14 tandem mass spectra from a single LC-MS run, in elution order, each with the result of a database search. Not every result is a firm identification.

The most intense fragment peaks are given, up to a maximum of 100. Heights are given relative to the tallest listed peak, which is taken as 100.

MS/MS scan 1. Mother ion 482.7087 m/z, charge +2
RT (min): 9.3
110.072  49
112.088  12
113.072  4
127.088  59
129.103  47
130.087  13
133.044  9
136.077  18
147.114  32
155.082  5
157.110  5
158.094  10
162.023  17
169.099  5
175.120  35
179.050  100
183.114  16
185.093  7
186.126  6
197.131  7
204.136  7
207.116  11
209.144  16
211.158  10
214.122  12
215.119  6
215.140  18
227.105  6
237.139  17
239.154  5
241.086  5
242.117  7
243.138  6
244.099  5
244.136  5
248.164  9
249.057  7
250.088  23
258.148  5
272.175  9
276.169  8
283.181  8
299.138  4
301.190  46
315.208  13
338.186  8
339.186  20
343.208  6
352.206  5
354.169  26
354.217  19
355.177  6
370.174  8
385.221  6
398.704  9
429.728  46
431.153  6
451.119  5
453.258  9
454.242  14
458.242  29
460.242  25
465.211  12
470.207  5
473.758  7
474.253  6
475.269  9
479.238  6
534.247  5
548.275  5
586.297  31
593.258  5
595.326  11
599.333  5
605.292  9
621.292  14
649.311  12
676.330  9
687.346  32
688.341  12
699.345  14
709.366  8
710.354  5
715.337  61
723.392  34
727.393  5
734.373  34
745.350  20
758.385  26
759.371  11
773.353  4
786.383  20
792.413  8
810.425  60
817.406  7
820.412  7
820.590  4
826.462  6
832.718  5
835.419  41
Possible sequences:
* RSVDQEAC[Carbamidomethyl] (prob. 99%)
Modifications: carbamidomethylation on C8 | Elemental formula: C36H61N13O16S | Error: -5.3 ppm
Assignments: 112.088: immonium R-NH3, 133.044: immonium C(cam), 179.050: y1, 244.136: b2, 250.088: y2, 315.208: a3, 343.208: b3, 458.242: b4, 586.297: b5, 687.346: a6, 715.337: b6, 758.385: a7, 786.383: b7

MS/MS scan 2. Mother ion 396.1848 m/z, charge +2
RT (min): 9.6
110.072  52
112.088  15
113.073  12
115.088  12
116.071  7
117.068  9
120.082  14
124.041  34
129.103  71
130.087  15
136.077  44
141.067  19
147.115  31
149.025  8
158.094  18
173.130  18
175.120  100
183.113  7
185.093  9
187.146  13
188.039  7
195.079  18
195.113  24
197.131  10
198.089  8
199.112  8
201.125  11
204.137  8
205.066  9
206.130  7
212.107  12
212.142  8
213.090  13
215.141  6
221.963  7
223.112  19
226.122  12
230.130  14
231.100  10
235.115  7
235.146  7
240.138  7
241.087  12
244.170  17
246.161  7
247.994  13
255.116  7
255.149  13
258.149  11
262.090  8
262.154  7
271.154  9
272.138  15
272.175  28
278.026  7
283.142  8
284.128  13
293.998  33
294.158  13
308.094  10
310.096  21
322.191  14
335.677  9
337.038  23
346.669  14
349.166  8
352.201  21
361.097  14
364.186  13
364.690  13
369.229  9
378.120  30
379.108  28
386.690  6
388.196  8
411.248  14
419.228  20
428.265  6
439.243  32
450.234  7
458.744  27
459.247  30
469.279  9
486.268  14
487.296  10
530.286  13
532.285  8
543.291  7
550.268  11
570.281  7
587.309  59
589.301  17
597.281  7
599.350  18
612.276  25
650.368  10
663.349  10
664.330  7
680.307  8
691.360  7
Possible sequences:
* GM[Oxidation]GAHFR (prob. 98%)
Modifications: oxidation on M2 | Elemental formula: C33H50N12O9S | Error: +0.8 ppm
Assignments: 110.072: immonium H, 112.088: immonium R-NH3, 120.082: immonium F, 141.067: b2-CH4SO, 158.094: y1-NH3, 175.120: y1, 198.089: b3-CH4SO, 205.066: b2, 262.090: b3, 294.158: y5++, 322.191: y2, 364.186: precursor-CH4SO++, 459.247: y3, 530.286: y4, 570.281: y5-NH3, 587.309: y5

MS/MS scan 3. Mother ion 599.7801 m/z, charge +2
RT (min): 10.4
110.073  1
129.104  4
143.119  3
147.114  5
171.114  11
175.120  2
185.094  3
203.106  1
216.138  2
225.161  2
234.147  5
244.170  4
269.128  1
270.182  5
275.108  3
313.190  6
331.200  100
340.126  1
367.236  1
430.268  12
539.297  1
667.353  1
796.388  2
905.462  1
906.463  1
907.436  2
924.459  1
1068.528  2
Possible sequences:
* [Formyl]-VM[Oxidation]QEQGTHPK (prob. 40%)
Assignments: 110.073: immonium H, 129.104: y1-H2O, 147.114: y1, 244.170: y2, 275.108: b2, 539.297: y5, 667.353: y6, 796.388: y7, 906.463: y8-H2O, 907.436: y8-NH3, 924.459: y8

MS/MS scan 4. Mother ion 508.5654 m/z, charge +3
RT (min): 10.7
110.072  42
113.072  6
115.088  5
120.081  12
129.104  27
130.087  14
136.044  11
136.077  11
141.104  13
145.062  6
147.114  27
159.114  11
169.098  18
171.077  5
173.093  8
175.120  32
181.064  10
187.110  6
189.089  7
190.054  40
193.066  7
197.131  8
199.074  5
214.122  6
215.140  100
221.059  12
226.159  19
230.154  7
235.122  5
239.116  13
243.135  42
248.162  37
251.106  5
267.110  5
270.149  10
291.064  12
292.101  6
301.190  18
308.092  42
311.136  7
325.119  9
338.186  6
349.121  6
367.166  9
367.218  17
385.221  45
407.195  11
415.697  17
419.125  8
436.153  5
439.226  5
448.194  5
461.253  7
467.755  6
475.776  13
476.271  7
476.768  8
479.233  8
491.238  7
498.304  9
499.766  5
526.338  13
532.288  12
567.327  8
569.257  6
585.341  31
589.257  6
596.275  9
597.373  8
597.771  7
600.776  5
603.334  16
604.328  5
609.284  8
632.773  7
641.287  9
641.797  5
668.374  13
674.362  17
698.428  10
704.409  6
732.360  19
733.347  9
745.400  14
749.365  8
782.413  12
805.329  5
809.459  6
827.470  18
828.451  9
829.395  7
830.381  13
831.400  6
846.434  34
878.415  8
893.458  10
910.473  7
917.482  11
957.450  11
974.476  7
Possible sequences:
* LESGM[Dioxidation]QNM[Oxidation]SIHTK (prob. 90%)
Modifications: dioxidation on M5 and oxidation on M8 | Elemental formula: C60H102N18O24S2 | Error: -0.8 ppm
Assignments: 110.072: immonium H, 129.104: y1-H2O, 130.087: y1-NH3, 147.114: y1, 215.140: a2, 230.154: y2-H2O, 243.135: b2, 248.162: y2, 308.092: int SGM[Dioxidation], 338.186: int SIH, 349.121: int GM[Dioxidation]Q, 367.218: y3-H2O, 385.221: y3, 436.153: int SGM[Dioxidation]Q, 479.233: y8-NH3++, 498.304: y4, 567.327: y5-H2O, 569.257: y9++, 585.341: y5, 589.257: y10-NH3++, 597.771: y10++, 609.284: y11-CH4SO++, 632.773: y11-NH3++, 641.287: y11++, 668.374: y6-CH4SO, 829.395: y7-NH3, 846.434: y7, 957.450: y8-NH3, 974.476: y8

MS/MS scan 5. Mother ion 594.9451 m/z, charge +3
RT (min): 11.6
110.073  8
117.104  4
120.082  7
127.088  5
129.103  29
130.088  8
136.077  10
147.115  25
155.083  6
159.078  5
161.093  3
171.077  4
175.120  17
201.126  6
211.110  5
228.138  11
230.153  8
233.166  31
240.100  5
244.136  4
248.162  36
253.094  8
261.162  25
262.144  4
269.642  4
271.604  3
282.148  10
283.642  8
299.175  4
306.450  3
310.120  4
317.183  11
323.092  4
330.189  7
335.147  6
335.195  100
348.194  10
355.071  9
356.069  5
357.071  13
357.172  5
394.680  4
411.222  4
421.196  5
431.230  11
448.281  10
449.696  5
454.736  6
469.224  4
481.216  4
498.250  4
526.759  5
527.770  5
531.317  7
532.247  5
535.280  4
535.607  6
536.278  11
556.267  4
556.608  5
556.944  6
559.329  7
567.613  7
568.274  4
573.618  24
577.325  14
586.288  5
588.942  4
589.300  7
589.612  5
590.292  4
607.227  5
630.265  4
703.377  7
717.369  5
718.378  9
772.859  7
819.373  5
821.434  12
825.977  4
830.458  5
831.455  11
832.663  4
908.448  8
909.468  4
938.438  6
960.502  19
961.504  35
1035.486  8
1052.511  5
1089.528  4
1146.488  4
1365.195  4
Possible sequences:
* DGRGPM[Oxidation]TGSSGGDR[Dimethyl]GGFK (prob. 30%)
* DGRGP[Oxidation]MTGSSGGDR[Dimethyl]GGFK (prob. 5%)
Assignments, taking the likeliest candidate: 120.082: immonium F, 129.103: y1-H2O, 130.088: y1-NH3, 147.115: y1, 411.222: y8++, 454.736: y9++, 498.250: y10++, 526.759: y11++, 556.608: y17+++, 556.944: y17+++ 13C, 568.274: y12-H2O++, 588.942: precursor-H2O+++, 630.265: b6, 821.434: y8, 908.448: y9, 1035.486: y11-NH3, 1052.511: y11

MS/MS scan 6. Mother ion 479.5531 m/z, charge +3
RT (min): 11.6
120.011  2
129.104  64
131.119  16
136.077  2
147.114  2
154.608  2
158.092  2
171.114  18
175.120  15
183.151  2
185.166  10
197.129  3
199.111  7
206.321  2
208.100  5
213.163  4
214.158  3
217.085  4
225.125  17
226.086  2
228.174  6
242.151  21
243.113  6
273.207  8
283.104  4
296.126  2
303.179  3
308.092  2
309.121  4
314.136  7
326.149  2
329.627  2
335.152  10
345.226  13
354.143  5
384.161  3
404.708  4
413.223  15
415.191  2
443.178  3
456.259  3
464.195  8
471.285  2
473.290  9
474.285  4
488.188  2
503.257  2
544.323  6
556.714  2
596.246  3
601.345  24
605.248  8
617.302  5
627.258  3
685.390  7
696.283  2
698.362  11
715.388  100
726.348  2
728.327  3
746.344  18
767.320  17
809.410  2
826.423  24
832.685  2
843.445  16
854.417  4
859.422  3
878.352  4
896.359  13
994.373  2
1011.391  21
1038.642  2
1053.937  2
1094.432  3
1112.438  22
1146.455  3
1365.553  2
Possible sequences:
* VKPTDEGT[Dehydrated]YEC[Carbamidomethyl]R (prob. 85%)
Modifications: dehydration on T8 and carbamidomethylation on C11 | Elemental formula: C60H93N17O22S | Error: -1.9 ppm
Assignments: 136.077: immonium Y, 158.092: y1-NH3, 175.120: y1, 228.174: b2, 314.136: y4++, 335.152: y2, 384.161: y6++, 443.178: int PTDE, 464.195: y3, 556.714: y9++, 596.246: y10-H2O++, 605.248: y10++, 627.258: y4, 767.320: y6, 878.352: y7-H2O, 896.359: y7, 994.373: y8-NH3, 1011.391: y8, 1094.432: y9-H2O, 1112.438: y9

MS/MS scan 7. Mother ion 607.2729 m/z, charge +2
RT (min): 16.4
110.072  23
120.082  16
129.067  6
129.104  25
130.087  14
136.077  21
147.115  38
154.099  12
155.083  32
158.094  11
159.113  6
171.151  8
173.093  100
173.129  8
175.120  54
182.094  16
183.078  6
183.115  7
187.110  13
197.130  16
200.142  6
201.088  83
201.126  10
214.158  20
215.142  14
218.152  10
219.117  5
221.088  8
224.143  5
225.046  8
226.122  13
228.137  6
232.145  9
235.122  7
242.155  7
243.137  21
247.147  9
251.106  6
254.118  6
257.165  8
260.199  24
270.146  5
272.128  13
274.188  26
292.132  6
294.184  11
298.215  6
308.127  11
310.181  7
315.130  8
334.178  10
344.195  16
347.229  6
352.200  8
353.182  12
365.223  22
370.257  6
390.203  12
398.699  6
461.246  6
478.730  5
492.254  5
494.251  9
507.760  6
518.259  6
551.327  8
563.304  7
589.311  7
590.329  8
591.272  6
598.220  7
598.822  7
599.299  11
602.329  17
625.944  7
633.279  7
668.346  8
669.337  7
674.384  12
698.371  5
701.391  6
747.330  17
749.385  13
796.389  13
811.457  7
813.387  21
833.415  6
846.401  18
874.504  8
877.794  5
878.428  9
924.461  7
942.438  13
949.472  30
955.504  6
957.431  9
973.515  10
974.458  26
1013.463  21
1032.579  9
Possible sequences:
* AEAES[Formyl]M[Oxidation]YQIK (prob. 90%)
Modifications: formylation on S5 and oxidation on M6 | Elemental formula: C51H80N12O20S | Error: -1.7 ppm
Assignments: 129.104: y1-H2O, 130.087: y1-NH3, 136.077: immonium Y, 147.115: y1, 173.093: a2, 183.078: b2-H2O, 201.088: b2, 254.118: b3-H2O, 260.199: y2, 272.128: b3, 551.327: y4, 698.371: y5, 813.387: y6, 942.438: y7, 949.472: y8-CH4SO, 1013.463: y8

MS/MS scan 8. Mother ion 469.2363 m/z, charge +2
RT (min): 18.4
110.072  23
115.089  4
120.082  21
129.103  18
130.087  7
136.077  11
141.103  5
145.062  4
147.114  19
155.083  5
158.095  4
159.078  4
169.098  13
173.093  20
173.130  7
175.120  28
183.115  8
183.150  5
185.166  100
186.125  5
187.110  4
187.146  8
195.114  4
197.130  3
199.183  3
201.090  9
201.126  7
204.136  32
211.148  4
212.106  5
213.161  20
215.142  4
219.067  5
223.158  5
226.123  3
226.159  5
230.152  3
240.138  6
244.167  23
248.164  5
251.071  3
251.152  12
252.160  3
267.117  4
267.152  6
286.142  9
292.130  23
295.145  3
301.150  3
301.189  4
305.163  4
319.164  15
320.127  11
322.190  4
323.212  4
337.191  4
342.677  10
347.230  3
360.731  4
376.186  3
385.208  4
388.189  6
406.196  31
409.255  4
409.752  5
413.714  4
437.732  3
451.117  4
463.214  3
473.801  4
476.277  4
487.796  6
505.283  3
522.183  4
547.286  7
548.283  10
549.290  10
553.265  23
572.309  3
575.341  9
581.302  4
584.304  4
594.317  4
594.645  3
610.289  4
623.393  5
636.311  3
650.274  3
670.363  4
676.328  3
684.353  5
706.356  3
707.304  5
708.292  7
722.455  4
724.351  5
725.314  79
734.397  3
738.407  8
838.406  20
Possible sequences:
* VID[Carbamidomethyl]FSDGK (prob. 75%)
Assignments: 120.082: immonium F, 129.103: y1-H2O, 130.087: y1-NH3, 147.114: y1, 185.166: a2, 186.125: y2-H2O, 187.110: y2-NH3, 204.136: y2, 213.161: b2, 286.142: int ID[Carbamidomethyl], 292.130: int D[Carbamidomethyl]F-CO, 301.150: y3-H2O, 319.164: y3, 320.127: int D[Carbamidomethyl]F, 385.208: b3, 388.189: y4-H2O, 406.196: y4, 553.265: y5, 707.304: y6-H2O, 708.292: y6-NH3, 725.314: y6, 838.406: y7

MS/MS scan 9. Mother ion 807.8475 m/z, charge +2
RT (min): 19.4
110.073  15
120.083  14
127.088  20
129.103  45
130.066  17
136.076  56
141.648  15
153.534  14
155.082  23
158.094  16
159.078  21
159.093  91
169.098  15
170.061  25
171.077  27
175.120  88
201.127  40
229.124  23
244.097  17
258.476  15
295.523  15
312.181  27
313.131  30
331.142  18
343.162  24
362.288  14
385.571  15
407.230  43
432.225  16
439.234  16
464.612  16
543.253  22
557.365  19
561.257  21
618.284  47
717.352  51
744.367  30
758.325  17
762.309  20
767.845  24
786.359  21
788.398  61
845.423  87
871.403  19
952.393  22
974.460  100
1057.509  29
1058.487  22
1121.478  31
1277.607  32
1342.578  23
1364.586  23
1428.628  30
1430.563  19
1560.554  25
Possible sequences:
* WSGYM[Oxidation]EGAVE[Carbamidomethyl]AGER (prob. 70%)
Assignments: 136.076: immonium Y, 158.094: y1-NH3, 159.093: immonium W, 175.120: y1, 313.131: b3-H2O, 331.142: b3, 432.225: y4, 561.257: y10++, 618.284: y5, 717.352: y6, 788.398: y7, 845.423: y8, 974.460: y9, 1121.478: y10, 1428.628: y13

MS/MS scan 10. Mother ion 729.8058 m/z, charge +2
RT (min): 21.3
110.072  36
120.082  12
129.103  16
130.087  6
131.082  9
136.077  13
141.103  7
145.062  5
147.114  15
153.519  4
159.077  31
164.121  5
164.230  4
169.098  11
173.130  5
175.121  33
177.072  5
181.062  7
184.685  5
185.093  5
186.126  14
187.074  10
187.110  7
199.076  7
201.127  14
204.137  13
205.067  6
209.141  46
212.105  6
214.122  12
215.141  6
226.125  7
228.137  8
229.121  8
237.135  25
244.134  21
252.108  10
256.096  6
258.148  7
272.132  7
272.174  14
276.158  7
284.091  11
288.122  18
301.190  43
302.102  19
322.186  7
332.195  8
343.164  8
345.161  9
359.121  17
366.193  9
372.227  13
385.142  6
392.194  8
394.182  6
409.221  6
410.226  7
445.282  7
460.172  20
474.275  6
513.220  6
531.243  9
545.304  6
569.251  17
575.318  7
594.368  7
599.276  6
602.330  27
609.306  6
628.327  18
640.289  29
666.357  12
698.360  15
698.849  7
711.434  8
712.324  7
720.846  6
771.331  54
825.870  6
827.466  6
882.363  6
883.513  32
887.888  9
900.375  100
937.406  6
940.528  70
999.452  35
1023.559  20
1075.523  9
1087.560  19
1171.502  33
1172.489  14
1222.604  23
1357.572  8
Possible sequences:
* TGED[Carbamidomethyl]VEMAC[Carbamidomethyl]SFR (prob. 90%)
Modifications: carbamidomethylation on D4 and carbamidomethylation on C9 | Elemental formula: C58H91N17O23S2 | Error: +3.8 ppm
Assignments: 120.082: immonium F, 131.082: a2, 159.077: b2, 175.121: y1, 288.122: b3, 322.186: y2, 359.121: int GED[Carbamidomethyl], 392.194: y3-NH3, 409.221: y3, 460.172: b4, 569.251: y4, 640.289: y5, 771.331: y6, 882.363: y7-H2O, 900.375: y7, 999.452: y8, 1171.502: y9, 1357.572: y11

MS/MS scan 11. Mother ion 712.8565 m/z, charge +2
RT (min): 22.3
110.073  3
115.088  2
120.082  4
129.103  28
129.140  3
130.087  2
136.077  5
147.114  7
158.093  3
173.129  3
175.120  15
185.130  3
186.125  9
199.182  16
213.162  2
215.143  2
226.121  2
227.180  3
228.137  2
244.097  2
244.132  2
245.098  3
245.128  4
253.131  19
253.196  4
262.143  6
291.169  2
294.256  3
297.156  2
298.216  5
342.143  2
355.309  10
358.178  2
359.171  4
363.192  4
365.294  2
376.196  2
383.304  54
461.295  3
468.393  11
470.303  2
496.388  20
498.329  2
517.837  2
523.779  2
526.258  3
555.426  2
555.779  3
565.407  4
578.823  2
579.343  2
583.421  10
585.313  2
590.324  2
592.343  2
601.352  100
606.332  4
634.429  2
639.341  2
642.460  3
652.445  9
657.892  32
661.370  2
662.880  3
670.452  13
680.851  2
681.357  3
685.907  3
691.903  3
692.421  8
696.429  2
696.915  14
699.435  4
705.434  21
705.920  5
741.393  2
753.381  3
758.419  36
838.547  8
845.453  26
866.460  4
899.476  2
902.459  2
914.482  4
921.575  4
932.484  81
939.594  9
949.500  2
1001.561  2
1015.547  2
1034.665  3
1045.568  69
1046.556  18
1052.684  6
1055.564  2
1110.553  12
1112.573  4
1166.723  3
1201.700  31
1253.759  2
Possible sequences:
* [Formyl]-TGKPM[Oxidation]INLYTDK (prob. 35%)
Assignments: 129.103: y1-H2O, 130.087: y1-NH3, 136.077: immonium Y, 147.114: y1, 244.132: y2-H2O, 262.143: y2, 297.156: b3-H2O, 363.192: y3, 526.258: y4, 555.779: y9++, 639.341: y5, 753.381: y6, 866.460: y7, 899.476: b8, 1046.556: y9-CH4SO, 1110.553: y9

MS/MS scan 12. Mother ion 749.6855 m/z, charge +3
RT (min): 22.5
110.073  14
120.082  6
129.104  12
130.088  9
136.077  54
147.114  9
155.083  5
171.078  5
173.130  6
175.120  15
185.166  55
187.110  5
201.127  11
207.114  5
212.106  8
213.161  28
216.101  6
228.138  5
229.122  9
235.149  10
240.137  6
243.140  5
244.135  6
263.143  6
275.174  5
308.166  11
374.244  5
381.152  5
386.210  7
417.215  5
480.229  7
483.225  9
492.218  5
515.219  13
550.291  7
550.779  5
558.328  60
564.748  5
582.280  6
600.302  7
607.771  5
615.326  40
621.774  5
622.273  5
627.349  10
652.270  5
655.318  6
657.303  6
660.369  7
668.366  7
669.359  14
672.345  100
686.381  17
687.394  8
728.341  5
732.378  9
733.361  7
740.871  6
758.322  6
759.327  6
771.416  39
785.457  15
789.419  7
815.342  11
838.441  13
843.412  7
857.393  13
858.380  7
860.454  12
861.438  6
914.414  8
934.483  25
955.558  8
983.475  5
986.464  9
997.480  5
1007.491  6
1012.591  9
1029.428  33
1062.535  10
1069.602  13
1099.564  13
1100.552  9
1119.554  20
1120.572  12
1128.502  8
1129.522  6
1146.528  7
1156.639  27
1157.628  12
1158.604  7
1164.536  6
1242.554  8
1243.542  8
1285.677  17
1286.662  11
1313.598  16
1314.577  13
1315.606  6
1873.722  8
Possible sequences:
* NEHVD[Carbamidomethyl]YVDVGGAYVGPTQNR (prob. 80%)
* NEHVDYVD[Carbamidomethyl]VGGAYVGPTQNR (prob. 10%)
Assignments, taking the likeliest candidate: 110.073: immonium H, 136.077: immonium Y, 175.120: y1, 216.101: a2, 308.166: y5++, 381.152: b3, 386.210: y7++, 417.215: y3, 480.229: b4, 515.219: b8++, 564.748: b9++, 615.326: y5, 621.774: b11++, 622.273: b11++ 13C, 652.270: b5, 655.318: y6-NH3, 657.303: b12++, 672.345: y6, 771.416: y7, 815.342: b6, 914.414: b7, 934.483: y8, 1029.428: b8, 1062.535: y10, 1119.554: y11, 1128.502: b9, 1242.554: b11, 1313.598: b12

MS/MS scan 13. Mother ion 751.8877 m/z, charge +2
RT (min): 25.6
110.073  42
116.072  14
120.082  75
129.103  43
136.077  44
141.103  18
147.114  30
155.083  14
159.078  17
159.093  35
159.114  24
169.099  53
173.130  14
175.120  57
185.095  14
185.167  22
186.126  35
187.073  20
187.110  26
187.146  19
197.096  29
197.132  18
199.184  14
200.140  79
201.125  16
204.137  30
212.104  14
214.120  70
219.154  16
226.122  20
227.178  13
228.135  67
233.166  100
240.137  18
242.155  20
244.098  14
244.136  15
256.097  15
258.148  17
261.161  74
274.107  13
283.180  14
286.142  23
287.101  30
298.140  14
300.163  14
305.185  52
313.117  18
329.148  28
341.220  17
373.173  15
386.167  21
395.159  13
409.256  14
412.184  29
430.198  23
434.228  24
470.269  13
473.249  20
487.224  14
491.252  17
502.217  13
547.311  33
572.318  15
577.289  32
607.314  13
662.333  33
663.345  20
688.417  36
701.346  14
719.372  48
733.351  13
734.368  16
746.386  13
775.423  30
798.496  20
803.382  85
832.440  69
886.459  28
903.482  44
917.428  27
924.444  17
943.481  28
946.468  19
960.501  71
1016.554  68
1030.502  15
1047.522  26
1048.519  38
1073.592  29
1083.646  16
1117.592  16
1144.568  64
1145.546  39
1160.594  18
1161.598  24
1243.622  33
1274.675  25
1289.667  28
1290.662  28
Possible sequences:
* VNDTIQID[Carbamidomethyl]LETGK (prob. 70%)
Assignments: 129.103: y1-H2O, 147.114: y1, 186.126: a2, 187.110: y2-NH3, 197.096: b2-NH3, 204.137: y2, 214.120: b2, 305.185: y3, 329.148: b3, 412.184: b4-H2O, 430.198: b4, 434.228: y4, 547.311: y5, 701.346: y6-H2O, 832.440: y7, 943.481: y8-NH3, 960.501: y8, 1073.592: y9, 1289.667: y11, 1290.662: y11 13C

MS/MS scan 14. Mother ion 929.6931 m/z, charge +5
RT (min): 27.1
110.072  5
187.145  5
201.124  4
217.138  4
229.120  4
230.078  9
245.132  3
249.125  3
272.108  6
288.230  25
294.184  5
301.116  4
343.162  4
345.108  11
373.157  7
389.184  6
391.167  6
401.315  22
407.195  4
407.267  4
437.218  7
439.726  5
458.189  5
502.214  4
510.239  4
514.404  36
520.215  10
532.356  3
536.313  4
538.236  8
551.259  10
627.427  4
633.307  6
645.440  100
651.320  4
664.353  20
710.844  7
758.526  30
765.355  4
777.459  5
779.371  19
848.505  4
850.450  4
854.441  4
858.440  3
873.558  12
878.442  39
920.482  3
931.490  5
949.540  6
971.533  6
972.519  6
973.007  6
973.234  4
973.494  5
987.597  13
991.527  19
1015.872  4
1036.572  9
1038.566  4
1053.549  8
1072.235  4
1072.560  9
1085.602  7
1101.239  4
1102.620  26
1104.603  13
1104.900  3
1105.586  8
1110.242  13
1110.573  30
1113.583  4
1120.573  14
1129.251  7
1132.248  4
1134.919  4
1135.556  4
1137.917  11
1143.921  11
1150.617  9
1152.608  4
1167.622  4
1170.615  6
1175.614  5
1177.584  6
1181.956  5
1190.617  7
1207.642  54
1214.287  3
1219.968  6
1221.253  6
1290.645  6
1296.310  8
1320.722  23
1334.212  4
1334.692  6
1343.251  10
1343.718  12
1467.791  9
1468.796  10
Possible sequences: unidentified

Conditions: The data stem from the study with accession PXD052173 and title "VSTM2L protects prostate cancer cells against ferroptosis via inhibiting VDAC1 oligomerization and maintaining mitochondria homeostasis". Species: Homo sapiens. The study asks how VSTM2L regulates ferroptosis in prostate cancer cells through VDAC1. Flag-tagged VDAC1 or VSTM2L was immunoprecipitated from overexpressing LNCaP cells and co-precipitated proteins were identified by mass spectrometry. Digestion was done with trypsin. The instrument was Q Exactive HF, and the fragmentation method was HCD.